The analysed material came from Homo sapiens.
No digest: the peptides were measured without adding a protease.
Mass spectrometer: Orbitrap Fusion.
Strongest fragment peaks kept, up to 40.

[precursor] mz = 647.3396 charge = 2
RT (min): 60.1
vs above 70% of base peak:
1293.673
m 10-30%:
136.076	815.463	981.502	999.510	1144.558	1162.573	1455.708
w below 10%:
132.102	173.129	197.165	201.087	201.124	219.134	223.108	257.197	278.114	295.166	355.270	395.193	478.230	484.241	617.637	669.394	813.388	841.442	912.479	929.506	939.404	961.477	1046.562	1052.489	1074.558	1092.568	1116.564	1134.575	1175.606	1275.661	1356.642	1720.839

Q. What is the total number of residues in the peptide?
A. Length: 12 residues.

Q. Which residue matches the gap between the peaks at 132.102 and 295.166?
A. The gap comes to 163.064. The residue that fits is tyrosine (Y), residue mass 163.063.

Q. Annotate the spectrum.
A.
y1 +L: 132.102
y2 +Y: 295.166
y9: 939.404
y10 +L: 1052.489
b3 +KIL: 355.270
b6 +GQE: 669.394
b8 +GD: 841.442
b9 +A: 912.479
b10 +S: 999.510
b11 +Y: 1162.573
b10-H2O: 981.502
b11-H2O: 1144.558
a11: 1134.575
precursor: 1293.673
imm. Y: 136.076

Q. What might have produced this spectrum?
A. KILGQEGDASYL
Confidence: firm
Probable second peptide in the scan: SIYNPERTITV (2+, m/z 646.85): b2 201.124, y2 219.134, b4 478.230, y7 815.463, y8 929.506, b8 961.477, b9 1074.558, y9 1092.568, b10 1175.606